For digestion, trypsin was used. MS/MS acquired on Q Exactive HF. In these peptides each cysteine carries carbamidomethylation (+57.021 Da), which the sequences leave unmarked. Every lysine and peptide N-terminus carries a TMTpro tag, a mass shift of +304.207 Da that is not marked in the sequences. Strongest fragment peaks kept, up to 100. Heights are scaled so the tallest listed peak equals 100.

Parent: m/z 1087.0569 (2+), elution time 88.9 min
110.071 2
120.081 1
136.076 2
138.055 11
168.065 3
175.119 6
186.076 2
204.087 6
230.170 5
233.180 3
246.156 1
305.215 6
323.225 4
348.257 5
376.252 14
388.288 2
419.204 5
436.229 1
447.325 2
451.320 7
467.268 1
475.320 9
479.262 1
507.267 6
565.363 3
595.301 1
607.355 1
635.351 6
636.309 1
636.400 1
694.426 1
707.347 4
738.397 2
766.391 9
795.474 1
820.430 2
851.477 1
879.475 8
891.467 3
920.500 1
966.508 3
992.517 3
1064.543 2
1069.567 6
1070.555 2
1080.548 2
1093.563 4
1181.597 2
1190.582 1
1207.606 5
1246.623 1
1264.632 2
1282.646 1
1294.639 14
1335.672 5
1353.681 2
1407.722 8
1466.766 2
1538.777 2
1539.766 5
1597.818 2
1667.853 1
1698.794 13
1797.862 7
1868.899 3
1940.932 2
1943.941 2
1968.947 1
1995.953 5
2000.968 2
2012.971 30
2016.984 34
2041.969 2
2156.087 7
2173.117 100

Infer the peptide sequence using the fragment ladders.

Neutral precursor mass: 2172.099 Da, from m/z 1087.0569 at charge 2+.

The y series is read from the C-terminus and starts from water plus a proton (19.018):
y1 175.119: +156.101 = R
y2 246.156: +71.037 = A
y3 436.229: +190.073 = W(+3.99)
y4 507.267: +71.038 = A
y5 636.309: +129.042 = E
y6 707.347: +71.038 = A
y7 820.430: +113.083 = L/I
y8 891.467: +71.037 = A
y9 992.517: +101.050 = T
y10 1093.563: +101.046 = T
y11 1207.606: +114.043 = N
y12 1294.639: +87.033 = S
y13 1407.722: +113.083 = L/I
y15 1698.794: +291.072 = perhaps C(+57.02) + M (order unknown)
y16 1797.862: +99.068 = V
Subtract the last y ion from the whole peptide (MH+): 375.24 = A with the terminal +304.21

b ladder, read from the N-terminal end, beginning with a proton (1.007):
b1 376.252: +375.245 = A with the terminal +304.21
b2 475.320: +99.068 = V
b3 635.351: +160.031 = C(+57.02)
b4 766.391: +131.040 = M
b5 879.475: +113.084 = L/I
b6 966.508: +87.033 = S
b7 1080.548: +114.040 = N
b8 1181.597: +101.049 = T
b9 1282.646: +101.049 = T
b10 1353.681: +71.035 = A
b11 1466.766: +113.085 = L/I

Peptide matched to the spectrum: AVCMLSNTTAIAEAW(kyn)AR, computed mass 2172.099 Da. These steps cannot tell L from I.

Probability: 0.90
Labelled peaks:
y1+	175.119
y2+	246.156
tag ion	305.215
a1+	348.257
b1+	376.252
y3-NH3+	419.204
y3+	436.229
a2+	447.325
b2+	475.320
y4+	507.267
y11-H2O++	595.301
a3+	607.355
b3+	635.351
y5+	636.309
y6+	707.347
a4+	738.397
b4+	766.391
y7+	820.430
a5+	851.477
b5+	879.475
y8+	891.467
b6+	966.508
y9+	992.517
b7+	1080.548
y10+	1093.563
b8+	1181.597
y11-NH3+	1190.582
y11+	1207.606
b9-H2O+	1264.632
b9+	1282.646
y12+	1294.639
b10-H2O+	1335.672
b10+	1353.681
y13+	1407.722
b11+	1466.766
y15+	1698.794
y16+	1797.862
precursor+	2173.117